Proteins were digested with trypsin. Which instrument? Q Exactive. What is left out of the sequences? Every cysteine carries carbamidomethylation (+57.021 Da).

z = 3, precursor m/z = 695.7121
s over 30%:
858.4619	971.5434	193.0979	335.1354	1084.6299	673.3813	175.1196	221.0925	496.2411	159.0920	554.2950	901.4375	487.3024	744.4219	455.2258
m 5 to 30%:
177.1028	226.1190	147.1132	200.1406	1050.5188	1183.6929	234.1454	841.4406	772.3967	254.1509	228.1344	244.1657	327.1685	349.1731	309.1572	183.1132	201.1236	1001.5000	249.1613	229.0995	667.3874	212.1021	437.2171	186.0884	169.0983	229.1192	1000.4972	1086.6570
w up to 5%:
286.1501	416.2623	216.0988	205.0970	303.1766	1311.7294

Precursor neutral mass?
2084.114 Da, the result of (m/z minus 1.00728) times 3.

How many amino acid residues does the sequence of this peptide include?
It contains 19 residues.

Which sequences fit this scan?
GYNIPAGTQVIINAWAIQR - high

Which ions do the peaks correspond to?
159.0920 [imm W], 169.0983 [PA internal], 175.1196 [y1+], 186.0884 [NA internal], 193.0979 [a2+], 200.1406 [NI-CO internal], 221.0925 [b2+], 226.1190 [PAG internal], 228.1344 [NI internal], 286.1501 [y2-NH3+], 303.1766 [y2+], 327.1685 [PAGT internal], 335.1354 [b3+], 416.2623 [y3+], 455.2258 [PAGTQ internal], 487.3024 [y4+], 554.2950 [PAGTQV internal], 673.3813 [y5+], 744.4219 [y6+], 841.4406 [y7-NH3+], 858.4619 [y7+], 971.5434 [y8+], 1001.5000 [b10+], 1084.6299 [y9+], 1183.6929 [y10+]

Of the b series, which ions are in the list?
b2, b3 and b10.

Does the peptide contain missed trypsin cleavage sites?
No.